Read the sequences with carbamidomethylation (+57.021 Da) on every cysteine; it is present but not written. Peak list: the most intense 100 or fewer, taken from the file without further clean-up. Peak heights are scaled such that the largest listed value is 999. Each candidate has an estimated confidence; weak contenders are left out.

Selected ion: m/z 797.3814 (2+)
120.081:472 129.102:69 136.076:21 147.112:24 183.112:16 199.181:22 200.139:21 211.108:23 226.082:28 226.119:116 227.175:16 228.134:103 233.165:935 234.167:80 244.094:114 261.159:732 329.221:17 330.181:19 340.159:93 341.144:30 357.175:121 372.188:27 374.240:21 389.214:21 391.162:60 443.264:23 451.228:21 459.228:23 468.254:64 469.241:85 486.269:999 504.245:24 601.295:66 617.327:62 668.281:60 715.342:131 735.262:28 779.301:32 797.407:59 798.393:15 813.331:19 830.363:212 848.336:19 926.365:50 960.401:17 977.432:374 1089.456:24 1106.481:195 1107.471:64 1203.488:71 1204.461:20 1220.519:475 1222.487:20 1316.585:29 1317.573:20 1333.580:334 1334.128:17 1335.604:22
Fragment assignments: 147.112 is y1, 389.214 is y3, 486.269 is y4, 601.295 is y5, 715.342 is y6, 830.363 is y7, 977.432 is y8, 1106.481 is y9, 1220.519 is y10, 261.159 is b2, 374.240 is b3, 617.327 is b5, 129.102 is y1-18, 372.188 is y3-17, 468.254 is y4-18, 469.241 is y4-17, 813.331 is y7-17, 960.401 is y8-17, 1089.456 is y9-17, 1203.488 is y10-17, 1316.585 is b11-17, 233.165 is a2, 199.181 is int II-28, 200.139 is int IN-28, 226.082 is int NE-18, 226.119 is int PQ, 227.175 is int II, 228.134 is int IN, 244.094 is int NE, 340.159 is int PQN, 341.144 is int DPQ, 357.175 is int INE, 391.162 is int NEF, 504.245 is int INEF, 120.081 is imm(F), 234.167 is a2 13C
Proposed sequence: FIINEFDNDPQNK
Chance of being right: 0.95
Other candidates: FIINEFDNDPNQK (0.05)
The peaks leave doubt about the order of one residue pair.
PTMs: none
Molecular formula: C71H104N18O24
Precursor error: +0.7 ppm
Explained intensity: 87%

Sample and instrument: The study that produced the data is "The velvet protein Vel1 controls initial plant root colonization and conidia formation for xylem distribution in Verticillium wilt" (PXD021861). The biological material was derived from Verticillium dahliae JR2. Conditions of this sample: strain: JR2; material: mycelium; medium: potato dextrose medium; time: 72 h growth; extract: GFP-Trap affinity pull-down. Peptides were generated by digestion with trypsin. The mass spectrometer was Q Exactive HF. Fragments with a clear isotope pattern were recalculated as singly charged ions.